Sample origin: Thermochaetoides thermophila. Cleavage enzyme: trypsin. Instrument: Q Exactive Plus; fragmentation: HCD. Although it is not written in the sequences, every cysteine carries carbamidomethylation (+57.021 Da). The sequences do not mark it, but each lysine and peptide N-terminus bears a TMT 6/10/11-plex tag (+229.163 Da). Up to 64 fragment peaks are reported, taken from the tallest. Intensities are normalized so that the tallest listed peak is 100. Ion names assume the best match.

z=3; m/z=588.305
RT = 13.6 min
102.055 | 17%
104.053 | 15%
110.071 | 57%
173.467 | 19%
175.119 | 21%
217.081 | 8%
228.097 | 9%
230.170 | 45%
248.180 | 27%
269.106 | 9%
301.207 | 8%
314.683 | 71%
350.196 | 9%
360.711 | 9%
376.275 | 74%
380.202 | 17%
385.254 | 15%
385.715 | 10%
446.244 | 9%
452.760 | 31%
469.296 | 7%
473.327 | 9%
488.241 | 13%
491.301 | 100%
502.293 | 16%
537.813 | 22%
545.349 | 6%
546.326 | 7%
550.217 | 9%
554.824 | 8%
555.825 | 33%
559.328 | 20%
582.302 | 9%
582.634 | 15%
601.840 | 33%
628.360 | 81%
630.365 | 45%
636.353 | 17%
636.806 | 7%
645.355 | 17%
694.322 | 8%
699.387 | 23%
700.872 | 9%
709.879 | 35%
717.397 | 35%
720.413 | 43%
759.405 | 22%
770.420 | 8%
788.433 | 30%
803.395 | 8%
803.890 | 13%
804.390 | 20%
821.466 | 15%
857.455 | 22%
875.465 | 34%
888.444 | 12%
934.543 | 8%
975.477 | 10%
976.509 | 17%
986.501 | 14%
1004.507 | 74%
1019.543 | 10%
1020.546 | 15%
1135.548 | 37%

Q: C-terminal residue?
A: K, lysine.

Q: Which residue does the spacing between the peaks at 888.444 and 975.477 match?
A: The two peaks differ by 87.033; this matches serine (S), residue mass 87.032.

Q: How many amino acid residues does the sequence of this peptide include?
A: 12 residues long.

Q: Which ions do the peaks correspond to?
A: 102.055 is Imm-E; 104.053 is Imm-M; 110.071 is Imm-H; 217.081 is SE internal; 230.170 is whole tag; 269.106 is MH internal; 314.683 is y(3)++; 376.275 is y(1); 380.202 is y(4)++; 446.244 is b(2); 488.241 is y(6)++; 491.301 is y(2); 559.328 is b(3); 582.302 is prec-H2O+++; 582.634 is prec-NH3+++; 628.360 is y(3); 630.365 is b(4); 636.806 is b(10)++; 694.322 is b(11)++; 699.387 is b(5)-H2O; 717.397 is b(5); 759.405 is y(4); 770.420 is b(6)-H2O; 788.433 is b(6); 857.455 is b(7)-H2O; 875.465 is b(7); 888.444 is y(5); 975.477 is y(6); 976.509 is a(8); 986.501 is b(8)-H2O; 1004.507 is b(8); 1135.548 is b(9)

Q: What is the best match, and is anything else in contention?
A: ESLASASEMHDK
Confidence: 0.99
Lower-ranked matches: none found